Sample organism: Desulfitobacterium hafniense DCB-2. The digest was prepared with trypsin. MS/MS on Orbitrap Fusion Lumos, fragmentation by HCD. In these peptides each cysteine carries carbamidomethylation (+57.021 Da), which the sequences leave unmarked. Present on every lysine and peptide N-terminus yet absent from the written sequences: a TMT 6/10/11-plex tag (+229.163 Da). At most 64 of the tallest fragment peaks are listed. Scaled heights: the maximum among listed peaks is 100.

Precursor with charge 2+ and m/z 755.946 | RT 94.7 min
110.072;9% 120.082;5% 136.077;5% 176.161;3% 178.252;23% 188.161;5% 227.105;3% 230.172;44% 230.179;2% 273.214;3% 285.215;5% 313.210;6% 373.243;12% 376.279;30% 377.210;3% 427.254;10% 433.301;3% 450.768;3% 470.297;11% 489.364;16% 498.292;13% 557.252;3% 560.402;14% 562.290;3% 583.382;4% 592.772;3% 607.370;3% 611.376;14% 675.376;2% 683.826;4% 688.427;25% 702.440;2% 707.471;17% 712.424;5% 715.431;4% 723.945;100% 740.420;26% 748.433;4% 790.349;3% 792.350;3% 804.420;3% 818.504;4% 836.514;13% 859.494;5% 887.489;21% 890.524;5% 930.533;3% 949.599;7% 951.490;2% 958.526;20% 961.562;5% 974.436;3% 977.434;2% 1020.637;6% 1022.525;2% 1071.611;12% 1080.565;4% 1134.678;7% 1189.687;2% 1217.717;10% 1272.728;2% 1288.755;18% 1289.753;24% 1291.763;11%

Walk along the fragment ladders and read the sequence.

For precursor m/z 755.946 and charge 2+: neutral mass 1509.877 Da.

y ladder from the C-terminus, baseline water + proton = 19.018:
y1 376.279: +357.261 = K(+229.16)
y2 489.364: +113.085 = L/I
y3 560.402: +71.038 = A
y4 707.471: +147.069 = F
y5 836.514: +129.043 = E
y6 949.599: +113.085 = L/I
y7 1020.637: +71.038 = A
y8 1134.678: +114.041 = N
Delta mass, final y ion to intact peptide (MH+): 376.21 = M(+15.99) with the terminal +229.16

b series from the N-terminal end, starting value H+ (1.007):
b1 377.210: +376.203 = M(+15.99) with the terminal +229.16
b3 562.290: +185.080 = a gap that may be A + N, or G + Q (this step gives no order)
b4 675.376: +113.086 = L/I
b5 804.420: +129.044 = E
b6 951.490: +147.070 = F
b7 1022.525: +71.035 = A
Subtract the last b ion from the whole peptide (MH+, less water): 470.35 = a gap that may be K(+229.16) + L/I (this step gives no order)

For the matched peptide, M[+15.9949]NALEFAIK, the calculated mass is 1509.863 Da. These steps cannot tell L from I.

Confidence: almost certain
Ion assignments:
| m/z | ion |
|---|---|
| 120.082 | F immonium |
| 230.172 | whole tag |
| 376.279 | y1+ |
| 377.210 | b1+ |
| 427.254 | b2-CH4SO+ |
| 489.364 | y2+ |
| 498.292 | b3-CH4SO+ |
| 560.402 | y3+ |
| 562.290 | b3+ |
| 611.376 | b4-CH4SO+ |
| 675.376 | b4+ |
| 707.471 | y4+ |
| 723.945 | parent-CH4SO++ |
| 740.420 | b5-CH4SO+ |
| 804.420 | b5+ |
| 818.504 | y5-H2O+ |
| 836.514 | y5+ |
| 887.489 | b6-CH4SO+ |
| 949.599 | y6+ |
| 951.490 | b6+ |
| 958.526 | b7-CH4SO+ |
| 1020.637 | y7+ |
| 1022.525 | b7+ |
| 1071.611 | b8-CH4SO+ |
| 1134.678 | y8+ |